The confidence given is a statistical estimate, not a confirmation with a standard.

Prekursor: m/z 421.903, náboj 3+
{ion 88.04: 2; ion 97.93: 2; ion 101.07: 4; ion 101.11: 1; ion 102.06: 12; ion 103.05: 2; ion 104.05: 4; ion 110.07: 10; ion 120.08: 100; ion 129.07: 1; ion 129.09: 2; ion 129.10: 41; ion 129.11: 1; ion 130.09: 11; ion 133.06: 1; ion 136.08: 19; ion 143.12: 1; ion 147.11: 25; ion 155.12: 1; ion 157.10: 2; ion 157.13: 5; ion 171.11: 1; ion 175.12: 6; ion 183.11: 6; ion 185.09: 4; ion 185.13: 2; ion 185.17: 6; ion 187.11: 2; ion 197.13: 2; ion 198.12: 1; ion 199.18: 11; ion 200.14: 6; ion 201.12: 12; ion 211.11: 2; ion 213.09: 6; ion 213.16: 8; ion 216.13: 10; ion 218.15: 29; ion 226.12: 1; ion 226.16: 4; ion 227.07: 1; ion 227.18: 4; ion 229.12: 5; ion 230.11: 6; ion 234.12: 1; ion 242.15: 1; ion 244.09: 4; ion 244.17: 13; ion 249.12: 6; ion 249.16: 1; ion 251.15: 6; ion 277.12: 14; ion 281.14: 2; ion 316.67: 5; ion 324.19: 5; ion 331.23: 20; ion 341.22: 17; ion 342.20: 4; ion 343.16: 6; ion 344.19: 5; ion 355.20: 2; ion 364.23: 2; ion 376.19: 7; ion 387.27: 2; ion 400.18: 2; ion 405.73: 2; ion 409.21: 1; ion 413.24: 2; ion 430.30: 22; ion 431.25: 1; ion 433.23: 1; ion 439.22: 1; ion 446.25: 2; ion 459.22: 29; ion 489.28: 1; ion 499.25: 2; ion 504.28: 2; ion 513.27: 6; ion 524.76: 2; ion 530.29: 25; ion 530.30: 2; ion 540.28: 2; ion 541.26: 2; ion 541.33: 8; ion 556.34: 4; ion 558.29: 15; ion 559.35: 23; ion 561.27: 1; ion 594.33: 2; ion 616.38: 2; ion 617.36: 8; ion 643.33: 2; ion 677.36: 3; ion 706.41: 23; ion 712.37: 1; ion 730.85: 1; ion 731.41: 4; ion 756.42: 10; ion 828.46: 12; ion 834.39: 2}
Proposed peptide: SKQDVFEVLAK
Conf.: 99%
Other possibilities: none close
Mods: none
Molecular formula: C57H94N14O18
Bond coverage: 9 of 10
Neutral mass: 1262.687 Da
Ion assignments: 88.04 -> imm. D, 101.07 -> imm. Q, 101.11 -> imm. K, 102.06 -> imm. E, 120.08 -> imm. F, 129.10 -> y1-H2O, 130.09 -> y1-NH3, 147.11 -> y1, 157.13 -> internal LA-CO, 185.13 -> internal LA, 185.17 -> internal VL-CO, 198.12 -> b2-H2O, 200.14 -> y2-H2O, 201.12 -> y2-NH3, 211.11 -> internal EV-H2O, 213.16 -> internal VL, 216.13 -> b2, 218.15 -> y2, 229.12 -> internal EV, 230.11 -> b4++, 244.09 -> internal QD, 249.12 -> internal FE-CO, 277.12 -> internal FE, 324.19 -> internal EVL-H2O, 331.23 -> y3, 342.20 -> internal EVL, 343.16 -> internal QDV, 344.19 -> b3, 376.19 -> internal VFE, 413.24 -> internal EVLA, 430.30 -> y4, 459.22 -> b4, 530.29 -> a5, 540.28 -> b5-H2O, 541.26 -> b5-NH3, 541.33 -> y5-H2O, 558.29 -> b5, 559.35 -> y5, 706.41 -> y6, 834.39 -> b7

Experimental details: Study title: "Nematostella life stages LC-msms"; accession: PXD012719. The biological source of the sample is Nematostella vectensis. Cleavage enzyme: trypsin. The experiment used Q Exactive as its mass spectrometer. Charge deconvolution was applied to those fragments whose charge was readable.